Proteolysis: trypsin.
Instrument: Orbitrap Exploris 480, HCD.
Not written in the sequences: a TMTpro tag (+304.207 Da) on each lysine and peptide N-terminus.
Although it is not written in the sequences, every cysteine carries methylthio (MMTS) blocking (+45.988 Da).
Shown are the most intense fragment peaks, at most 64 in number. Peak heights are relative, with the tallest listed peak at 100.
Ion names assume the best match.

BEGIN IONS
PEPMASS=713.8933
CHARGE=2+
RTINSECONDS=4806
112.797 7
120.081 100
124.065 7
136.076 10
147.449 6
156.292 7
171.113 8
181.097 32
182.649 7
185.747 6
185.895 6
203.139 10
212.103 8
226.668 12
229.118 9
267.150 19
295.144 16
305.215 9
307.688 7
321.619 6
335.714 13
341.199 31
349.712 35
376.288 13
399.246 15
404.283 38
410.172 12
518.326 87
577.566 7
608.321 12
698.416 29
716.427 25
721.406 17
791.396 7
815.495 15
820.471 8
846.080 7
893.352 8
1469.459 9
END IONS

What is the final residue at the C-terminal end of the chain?
The residue is alanine (A).

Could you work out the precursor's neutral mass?
By the relation M = (m/z − 1.00728) × 2, M is 1425.772 Da.

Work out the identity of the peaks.
203.139 = y2, 404.283 = b1, 518.326 = b2, 716.427 = b4, 815.495 = b5, 698.416 = b4-H2O, 376.288 = a1, 212.103 = NP internal, 229.118 = DI internal, 267.150 = FF-CO internal, 295.144 = FF internal, 410.172 = FFD internal, 120.081 = imm(F), 305.215 = intact tag

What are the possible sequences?
VNPTVFFDIA - 0.99

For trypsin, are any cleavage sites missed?
None present.

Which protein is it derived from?
Peptidyl-prolyl cis-trans isomerase A (PPIA, P62937), residues 2 to 11.

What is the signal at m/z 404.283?
That's b1 at m/z 404.283, in other words the first residue (V), charge 1+.